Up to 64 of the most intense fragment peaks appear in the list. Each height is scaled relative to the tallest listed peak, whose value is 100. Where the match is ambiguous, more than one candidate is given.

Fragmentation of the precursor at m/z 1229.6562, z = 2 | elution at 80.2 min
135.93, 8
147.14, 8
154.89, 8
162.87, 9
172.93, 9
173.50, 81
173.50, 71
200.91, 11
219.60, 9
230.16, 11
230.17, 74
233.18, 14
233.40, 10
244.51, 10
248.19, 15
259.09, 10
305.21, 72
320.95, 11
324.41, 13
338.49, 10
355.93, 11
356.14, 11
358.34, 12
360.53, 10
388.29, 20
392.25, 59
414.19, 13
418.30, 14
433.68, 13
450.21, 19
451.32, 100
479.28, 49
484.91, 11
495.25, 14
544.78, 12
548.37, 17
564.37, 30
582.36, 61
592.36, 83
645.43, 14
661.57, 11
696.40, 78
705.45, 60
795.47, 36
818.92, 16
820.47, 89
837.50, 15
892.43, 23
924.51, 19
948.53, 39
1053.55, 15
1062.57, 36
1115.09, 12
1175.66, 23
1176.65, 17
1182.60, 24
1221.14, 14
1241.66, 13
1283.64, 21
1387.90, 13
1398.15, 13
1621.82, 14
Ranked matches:
  (+304.21)-SSLLDQNLTEEEVNMK(+304.21), 99%
Molecular formula: C92[13C]14H178N22[15N]4O37S | Matched intensity: 57% | Cleavages seen: 15 of 15 | From protein: Dystonin (Dst, A0A8I5ZQD4) | Taxon: Rattus norvegicus | Precursor neutral mass: 2457.298 Da | Order not fixed by the main ion series: none
Fragment ions: {"451.32": "y1", "820.47": "b5", "592.36": "b3", "696.40": "y3", "305.21": "whole tag", "582.36": "y2", "705.45": "b4", "392.25": "b1", "479.28": "b2", "948.53": "b6", "795.47": "y4", "1062.57": "b7", "564.37": "a3", "1182.60": "y7", "1175.66": "b8", "1283.64": "y8", "924.51": "y5", "1053.55": "y6", "1221.14": "precursor-NH3²⁺", "1621.82": "y11-NH3", "259.09": "internal-EE"}

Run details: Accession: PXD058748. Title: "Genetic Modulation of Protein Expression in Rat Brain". The sample was taken from Rattus norvegicus. The sample: material: whole brain. The protease used was trypsin. Acquisition: HCD on Orbitrap Fusion.